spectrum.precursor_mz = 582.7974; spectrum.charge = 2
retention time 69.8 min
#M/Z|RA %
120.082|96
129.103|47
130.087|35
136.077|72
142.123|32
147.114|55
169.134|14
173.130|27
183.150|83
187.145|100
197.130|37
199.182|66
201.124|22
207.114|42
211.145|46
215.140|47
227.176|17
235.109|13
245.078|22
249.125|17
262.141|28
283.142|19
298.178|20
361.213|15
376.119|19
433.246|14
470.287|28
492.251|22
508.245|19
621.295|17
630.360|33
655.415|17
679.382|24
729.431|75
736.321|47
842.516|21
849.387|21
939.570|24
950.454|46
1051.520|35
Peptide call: ITTIDEMVDK, 99%
Mods: none; Elemental formula: C49H85N11O19S; Theoretical neutral mass: 1163.5744 Da; Bonds covered: 7 of 9; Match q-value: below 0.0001; From protein: Alpha-MPP (MAS2, A0A1D8PN84); Protein's organism: Candida albicans; Neutral mass: 1163.580 Da
Peaks accounted for:
y1-H2O: 129.10
y1-NH3: 130.09
y1: 147.11
a2: 187.15
b2-H2O: 197.13
b2: 215.14
y2: 262.14
b3-H2O: 298.18
y3: 361.21
int DEM: 376.12
y4: 492.25
y5: 621.30
y6: 736.32
y8: 950.45
Looks chimeric with: LLPIVAQQGVK, charge 2, m/z 583.37; its peaks: b2 227.18, y6 630.36, y7 729.43, y8 842.52, y9 939.57

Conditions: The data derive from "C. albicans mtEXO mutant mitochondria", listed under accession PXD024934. Derived from Candida albicans. The proteins underwent trypsin digestion. Acquired on LTQ Orbitrap Elite with HCD.